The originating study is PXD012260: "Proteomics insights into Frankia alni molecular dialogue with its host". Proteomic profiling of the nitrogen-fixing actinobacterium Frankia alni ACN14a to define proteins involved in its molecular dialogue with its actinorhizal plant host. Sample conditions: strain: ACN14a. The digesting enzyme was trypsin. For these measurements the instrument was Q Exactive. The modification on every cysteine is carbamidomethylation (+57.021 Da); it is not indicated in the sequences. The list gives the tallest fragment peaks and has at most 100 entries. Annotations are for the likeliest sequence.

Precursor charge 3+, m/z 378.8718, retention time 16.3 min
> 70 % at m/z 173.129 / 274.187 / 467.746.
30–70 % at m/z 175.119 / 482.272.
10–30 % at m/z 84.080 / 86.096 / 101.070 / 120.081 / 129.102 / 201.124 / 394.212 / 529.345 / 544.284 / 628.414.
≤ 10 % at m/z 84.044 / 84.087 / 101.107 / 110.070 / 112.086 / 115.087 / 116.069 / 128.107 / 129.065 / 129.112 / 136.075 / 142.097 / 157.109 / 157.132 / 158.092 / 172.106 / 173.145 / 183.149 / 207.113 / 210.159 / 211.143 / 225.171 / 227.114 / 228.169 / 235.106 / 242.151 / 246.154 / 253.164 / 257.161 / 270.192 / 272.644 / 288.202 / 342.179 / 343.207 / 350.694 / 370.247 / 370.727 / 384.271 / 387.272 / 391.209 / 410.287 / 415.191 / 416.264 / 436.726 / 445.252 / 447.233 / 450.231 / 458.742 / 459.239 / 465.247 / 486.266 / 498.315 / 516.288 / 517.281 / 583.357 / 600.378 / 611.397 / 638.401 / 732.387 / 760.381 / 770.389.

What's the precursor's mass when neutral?
Using (m/z − 1.00728) × 3, the mass is 1133.594 Da.

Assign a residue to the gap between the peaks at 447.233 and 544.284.
Taking the difference yields 97.051, in agreement with proline (P), residue mass 97.053.

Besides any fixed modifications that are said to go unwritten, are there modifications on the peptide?
No, there is none to report.

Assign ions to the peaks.
467.746 y9^2; 173.129 a2; 175.119 y1; 544.284 y6; 120.081 immonium F; 394.212 y8^2; 201.124 b2; 112.086 immonium R-NH3; 158.092 y1-NH3; 517.281 y10^2; 391.209 internal FSR; 157.109 y1-H2O; 770.389 y8-NH3; 458.742 y9-H2O^2; 207.113 internal FS-CO; 272.644 y6^2; 447.233 y5; 342.179 y7-NH3^2; 235.106 internal FS; 129.112 immonium R; 350.694 y7^2

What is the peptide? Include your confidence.
  TVFSRPGGGTR, probability 99%

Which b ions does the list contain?
b2.

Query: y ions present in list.
y1, y5, y6, y7, y8, y9 and y10.